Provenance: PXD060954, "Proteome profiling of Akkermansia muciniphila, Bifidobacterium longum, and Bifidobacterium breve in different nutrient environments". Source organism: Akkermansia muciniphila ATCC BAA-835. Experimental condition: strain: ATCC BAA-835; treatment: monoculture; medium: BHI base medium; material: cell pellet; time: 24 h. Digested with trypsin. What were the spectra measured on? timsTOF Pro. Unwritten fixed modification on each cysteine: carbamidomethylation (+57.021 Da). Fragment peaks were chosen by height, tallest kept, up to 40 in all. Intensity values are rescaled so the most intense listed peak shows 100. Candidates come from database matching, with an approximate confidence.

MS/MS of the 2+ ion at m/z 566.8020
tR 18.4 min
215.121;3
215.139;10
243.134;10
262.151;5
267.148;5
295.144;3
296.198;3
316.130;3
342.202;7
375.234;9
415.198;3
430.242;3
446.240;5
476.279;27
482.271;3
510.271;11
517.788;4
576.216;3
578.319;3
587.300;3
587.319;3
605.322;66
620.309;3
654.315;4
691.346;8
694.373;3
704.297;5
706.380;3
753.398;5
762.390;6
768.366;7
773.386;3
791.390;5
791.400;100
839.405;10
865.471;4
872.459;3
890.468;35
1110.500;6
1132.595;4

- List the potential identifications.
  EIVWETLSR
Confidence: 99%

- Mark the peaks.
  215.139: a(2)
243.134: b(2)
262.151: y(2)
316.130: int(WE)
342.202: b(3)
375.234: y(3)
415.198: int(VWE)
476.279: y(4)
510.271: b(4)-18
587.319: y(5)-18
605.322: y(5)
773.386: y(6)-18
791.400: y(6)
872.459: y(7)-18
890.468: y(7)
1132.595: precursor